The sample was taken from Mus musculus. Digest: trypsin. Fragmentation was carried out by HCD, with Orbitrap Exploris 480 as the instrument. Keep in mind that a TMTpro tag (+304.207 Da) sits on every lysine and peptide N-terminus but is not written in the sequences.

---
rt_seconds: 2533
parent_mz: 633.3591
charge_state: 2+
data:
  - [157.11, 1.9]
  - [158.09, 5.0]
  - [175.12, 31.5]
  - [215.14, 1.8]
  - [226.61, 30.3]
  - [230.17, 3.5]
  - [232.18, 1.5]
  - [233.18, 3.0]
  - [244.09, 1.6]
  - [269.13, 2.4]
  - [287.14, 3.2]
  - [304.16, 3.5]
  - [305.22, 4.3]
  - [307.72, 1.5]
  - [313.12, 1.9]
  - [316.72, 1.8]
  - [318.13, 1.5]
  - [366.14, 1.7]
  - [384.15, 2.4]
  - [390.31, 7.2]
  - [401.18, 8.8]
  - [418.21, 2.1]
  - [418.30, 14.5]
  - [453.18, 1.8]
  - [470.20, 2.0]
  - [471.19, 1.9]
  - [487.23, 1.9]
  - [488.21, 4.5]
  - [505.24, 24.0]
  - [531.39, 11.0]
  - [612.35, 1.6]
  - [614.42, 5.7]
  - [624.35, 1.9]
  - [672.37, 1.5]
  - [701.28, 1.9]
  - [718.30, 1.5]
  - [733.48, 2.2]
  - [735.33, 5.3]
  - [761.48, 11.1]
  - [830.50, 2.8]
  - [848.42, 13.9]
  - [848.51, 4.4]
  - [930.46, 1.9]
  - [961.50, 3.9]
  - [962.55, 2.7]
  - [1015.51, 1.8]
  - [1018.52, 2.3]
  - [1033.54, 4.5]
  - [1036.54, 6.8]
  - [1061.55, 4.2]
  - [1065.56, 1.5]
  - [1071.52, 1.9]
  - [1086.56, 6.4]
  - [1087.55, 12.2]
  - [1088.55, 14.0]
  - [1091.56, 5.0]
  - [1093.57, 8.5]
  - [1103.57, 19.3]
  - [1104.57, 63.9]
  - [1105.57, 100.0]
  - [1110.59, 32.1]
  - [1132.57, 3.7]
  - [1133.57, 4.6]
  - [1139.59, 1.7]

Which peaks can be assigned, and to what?
157.11: y1-H2O
158.09: y1-NH3
175.12: y1
287.14: y2-NH3
304.16: y2
305.22: tag ion
318.13: int. TES
390.31: a1
401.18: y3-NH3
418.21: y3
418.30: b1
487.23: y4-H2O
488.21: y4-NH3
505.24: y4
531.39: b2
614.42: b3-H2O
624.35: precursor-H2O^2+
718.30: y6-NH3
733.48: a4
735.33: y6
761.48: b4
830.50: b5-H2O
848.42: y7
848.51: b5
962.55: b6

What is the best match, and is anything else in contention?
LLTESNER (0.90) / ILTESNER (0.10)

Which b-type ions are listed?
b1, b2, b4, b5 and b6.

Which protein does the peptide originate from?
Liprin-alpha-2 (Ppfia2, Q8BSS9), residues 472 to 479; number of other genes with the same peptide: 1.